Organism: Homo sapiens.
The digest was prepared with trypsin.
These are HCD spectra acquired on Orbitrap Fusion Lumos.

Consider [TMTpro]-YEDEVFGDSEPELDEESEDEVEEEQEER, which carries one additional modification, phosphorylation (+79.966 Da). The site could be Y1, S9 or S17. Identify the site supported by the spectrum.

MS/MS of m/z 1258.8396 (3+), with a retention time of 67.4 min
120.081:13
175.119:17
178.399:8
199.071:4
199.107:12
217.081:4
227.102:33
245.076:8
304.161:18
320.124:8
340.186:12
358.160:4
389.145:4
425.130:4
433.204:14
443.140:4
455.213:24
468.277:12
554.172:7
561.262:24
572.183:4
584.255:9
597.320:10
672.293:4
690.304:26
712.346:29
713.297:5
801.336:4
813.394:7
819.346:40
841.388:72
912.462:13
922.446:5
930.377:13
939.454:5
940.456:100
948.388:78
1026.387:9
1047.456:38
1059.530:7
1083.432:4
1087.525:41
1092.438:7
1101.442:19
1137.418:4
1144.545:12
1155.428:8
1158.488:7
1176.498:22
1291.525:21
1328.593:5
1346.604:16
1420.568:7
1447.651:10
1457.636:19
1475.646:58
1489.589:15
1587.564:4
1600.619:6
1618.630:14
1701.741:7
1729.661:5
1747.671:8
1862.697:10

The modified site is S17, giving [TMTpro]-YEDEVFGDSEPELDEES[Phospho]EDEVEEEQEER. There is a fit between b9 at 1346.604, b10 at 1475.646 and b12 at 1701.741 and S17, and none between b9 at 1346.604, b10 at 1475.646 and b12 at 1701.741 and S9. A modification at S17 accounts for b4 at 841.388, b5 at 940.456 and b10 at 1475.646, whereas one at Y1 does not.

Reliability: 99%
Labelled peaks: b5 at 940.456, y7 at 948.388, b4 at 841.388, b10 at 1475.646, b6 at 1087.525, y6 at 819.346, y8 at 1047.456, internal-EP at 227.102, b3 at 712.346, y5 at 690.304, internal-PELD at 455.213, y4 at 561.262, y9 at 1176.498, y10 at 1291.525, b10-H2O at 1457.636, y18-H3PO4^2 at 1101.442, y2 at 304.161, y1 at 175.119, b9 at 1346.604, y12-H3PO4 at 1489.589, y3 at 433.204, y13-H3PO4 at 1618.630, imm F at 120.081, a5 at 912.462, y7-H2O at 930.377, internal-PEL at 340.186, b1 at 468.277, b7 at 1144.545, internal-EP-CO at 199.107, a10 at 1447.651, y15-H3PO4 at 1862.697, b2 at 597.320, internal-PELDE at 584.255, internal-FGD at 320.124, y14-H3PO4 at 1747.671, internal-ED at 245.076, y9-H2O at 1158.488, a4 at 813.394, a6 at 1059.530, y11 at 1420.568, b12 at 1701.741, internal-PELDEE at 713.297, b9-H2O at 1328.593, b5-H2O at 922.446, internal-SE-H2O at 199.071, y6-H2O at 801.336, internal-ELD at 358.160, y5-H2O at 672.293, internal-SE at 217.081, y12 at 1587.564